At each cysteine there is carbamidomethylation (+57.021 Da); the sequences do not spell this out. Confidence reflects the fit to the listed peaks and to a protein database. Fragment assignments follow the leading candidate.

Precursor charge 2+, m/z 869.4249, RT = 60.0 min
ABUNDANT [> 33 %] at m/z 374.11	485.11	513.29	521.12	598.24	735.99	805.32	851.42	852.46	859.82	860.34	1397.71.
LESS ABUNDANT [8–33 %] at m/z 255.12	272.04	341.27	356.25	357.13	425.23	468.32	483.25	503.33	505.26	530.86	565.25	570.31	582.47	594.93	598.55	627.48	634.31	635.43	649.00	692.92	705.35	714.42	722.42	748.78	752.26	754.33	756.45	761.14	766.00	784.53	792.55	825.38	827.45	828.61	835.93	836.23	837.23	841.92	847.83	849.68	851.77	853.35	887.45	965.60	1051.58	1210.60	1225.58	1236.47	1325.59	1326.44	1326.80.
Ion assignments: y5 = 521.12, y6 +I = 634.31, y7 +A = 705.35, y8 +S = 792.55, y13 = 1225.58, y14 +T = 1326.44, y15 +A = 1397.71, b3 +NLI = 341.27, b5 +AT = 513.29, b6-H2O = 582.47, b8-H2O = 784.53, y5-H2O or y11-H2O^2 = 503.33, prec-H2O^2 = 860.34
Peptide matches:
* NLIATSDSGSSAIESGTK, very strong
Elemental formula: C70H120N20O31; Monoisotopic mass: 1736.8428 Da; Mass error: -4.4 ppm; Cleavages seen: 7 of 17; Source protein: Uncharacterized protein (AB1Y20_017967, A0AB34JM48); Position in protein: 187-204; Organism: Prymnesium parvum; Order not fixed by the main ion series: N1-I3, S6-S10, E14-K18

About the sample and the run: The biological source of the sample is Prymnesium parvum. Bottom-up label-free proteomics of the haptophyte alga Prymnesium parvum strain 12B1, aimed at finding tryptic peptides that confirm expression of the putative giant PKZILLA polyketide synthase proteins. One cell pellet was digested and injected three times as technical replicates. Sample details: strain: 12B1; material: lyophilized cell pellet; extract: tryptic peptides (urea/SDS lysate). The protease used was trypsin. Run on Orbitrap Fusion, fragmented with CID. The fragment scans are low resolution (about ±0.5 m/z).